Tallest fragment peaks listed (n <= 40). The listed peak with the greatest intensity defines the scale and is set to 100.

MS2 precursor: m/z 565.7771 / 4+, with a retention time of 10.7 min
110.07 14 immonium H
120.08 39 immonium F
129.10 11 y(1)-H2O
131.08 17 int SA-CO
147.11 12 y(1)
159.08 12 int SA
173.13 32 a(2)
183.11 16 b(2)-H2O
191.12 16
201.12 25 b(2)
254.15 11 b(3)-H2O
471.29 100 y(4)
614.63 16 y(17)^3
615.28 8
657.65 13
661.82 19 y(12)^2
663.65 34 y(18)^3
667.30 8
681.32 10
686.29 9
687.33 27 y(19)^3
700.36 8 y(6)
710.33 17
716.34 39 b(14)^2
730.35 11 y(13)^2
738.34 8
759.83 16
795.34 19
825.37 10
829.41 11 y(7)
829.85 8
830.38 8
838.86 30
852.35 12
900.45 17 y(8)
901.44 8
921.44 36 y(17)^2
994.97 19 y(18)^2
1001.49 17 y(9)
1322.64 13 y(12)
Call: ISAFGSTHHPSHTAENDPNLK - 99%
Modified residues: none
Chemical formula: C97H146N30O33
Theoretical neutral mass: 2259.0669 Da
Matched intensity: 74%
From protein: Citramalate synthase (DVU_1914, Q72AS7)
Protein's organism: Nitratidesulfovibrio vulgaris
Residues whose order the peaks leave open: I1-S2, G5-H8, P10-H12, N16-D17, P18-L20

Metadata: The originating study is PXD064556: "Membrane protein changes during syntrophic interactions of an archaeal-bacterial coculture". Species listed for the study: Nitratidesulfovibrio vulgaris str. Hildenborough and Methanococcus maripaludis S2. The sample: material: whole cells; medium: CCMA medium, anaerobic, 37 °C; time: stationary phase. Protease used: trypsin. The peptide ions were fragmented by HCD; the mass spectrometer was Orbitrap Exploris 480.